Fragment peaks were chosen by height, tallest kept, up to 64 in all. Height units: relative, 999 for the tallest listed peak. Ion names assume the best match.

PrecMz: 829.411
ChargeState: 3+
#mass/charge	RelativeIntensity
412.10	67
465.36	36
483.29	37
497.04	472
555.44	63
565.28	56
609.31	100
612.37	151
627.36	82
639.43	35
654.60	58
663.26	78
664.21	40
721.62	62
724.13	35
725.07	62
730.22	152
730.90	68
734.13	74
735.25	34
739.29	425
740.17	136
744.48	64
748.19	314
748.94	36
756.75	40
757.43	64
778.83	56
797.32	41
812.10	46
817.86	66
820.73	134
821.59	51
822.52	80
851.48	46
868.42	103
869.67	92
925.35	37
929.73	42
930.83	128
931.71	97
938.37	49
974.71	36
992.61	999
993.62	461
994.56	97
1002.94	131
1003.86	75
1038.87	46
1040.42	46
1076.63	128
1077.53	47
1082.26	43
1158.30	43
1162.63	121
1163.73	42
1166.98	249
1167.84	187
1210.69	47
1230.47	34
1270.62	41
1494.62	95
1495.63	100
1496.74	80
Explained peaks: 555.44 y5 | 612.37 y6 | 822.52 y8 | 992.61 y10 | 497.04 y10^2 | 1162.63 y12 | 724.13 y15^2 | 930.83 y19^2 | 627.36 b8 | 797.32 b10 | 925.35 b11 | 1040.42 b12 | 1210.69 b14 | 748.19 b17^2 | 609.31 b8-18 | 739.29 b17-18^2 or b17-17^2 | 993.62 y10 13C | 1163.73 y12 13C
Top candidate: GP(ox)P(ox)GSAGAP(ox)GKDGLNGLP(ox)GPIGPP(ox)GP(ox)R
Reliability: 0.30
Alternative assignments: GP(ox)P(ox)GSAGAP(ox)GKDGLNGLP(ox)GPIGP(ox)P(ox)GPR [0.30]; GP(ox)P(ox)GSAGAP(ox)GKDGLNGLP(ox)GPIGP(ox)PGP(ox)R [0.30]
Same sequence; the site is what is uncertain.
Source protein: Collagen alpha-1(I) chain (COL1A1, P02452) | Location: 1142-1168

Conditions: The origin of the sample is Homo sapiens. The sample: strain: BT474; material: isolated integrin-associated adhesion complexes. Mass spectrometer used: LTQ FT. Low-resolution MS/MS; allow 0.5 m/z on fragment masses.